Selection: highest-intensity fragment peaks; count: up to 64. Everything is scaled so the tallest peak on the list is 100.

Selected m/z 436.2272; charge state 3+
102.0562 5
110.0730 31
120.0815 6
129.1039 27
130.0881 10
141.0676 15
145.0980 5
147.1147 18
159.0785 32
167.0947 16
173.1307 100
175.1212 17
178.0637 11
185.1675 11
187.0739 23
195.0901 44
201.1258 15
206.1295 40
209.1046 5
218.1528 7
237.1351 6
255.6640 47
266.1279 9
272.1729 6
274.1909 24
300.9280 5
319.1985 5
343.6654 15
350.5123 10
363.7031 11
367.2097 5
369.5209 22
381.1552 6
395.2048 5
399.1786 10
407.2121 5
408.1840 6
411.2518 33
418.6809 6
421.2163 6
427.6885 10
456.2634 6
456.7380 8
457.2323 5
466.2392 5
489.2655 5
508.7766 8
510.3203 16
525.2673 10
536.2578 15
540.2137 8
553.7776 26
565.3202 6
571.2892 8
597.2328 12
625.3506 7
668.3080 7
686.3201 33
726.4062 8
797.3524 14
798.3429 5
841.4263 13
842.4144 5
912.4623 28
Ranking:
1. SIGHADTDVHVR: confident
PTMs: none
Protein match: Universal stress protein (KII88_04510, A0AB35FYZ2)
Species: Leuconostoc gelidum
Assigned peaks:
110.07 → imm(H)
159.08 → int(AD-CO)
167.09 → int(GH-CO)
173.13 → a_2
175.12 → y_1
187.07 → int(AD)
195.09 → int(GH)
201.13 → b_2
206.13 → y_3++
209.10 → int(HA)
255.66 → y_4++
266.13 → int(GHA)
274.19 → y_2
350.51 → y_9+++
363.70 → y_6++
369.52 → y_10+++
381.16 → int(GHAD)
395.20 → b_4
399.18 → b_8++
411.25 → y_3
421.22 → y_7++
456.74 → y_8++
510.32 → y_4
525.27 → y_9++
553.78 → y_10++
625.35 → y_5
797.35 → b_8
841.43 → y_7
912.46 → y_8

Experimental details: The sample: material: bacterial cells; medium: meat simulation medium; time: exponential growth phase. Cleaved with trypsin. Precursors were fragmented using HCD; instrument: Q Exactive HF-X.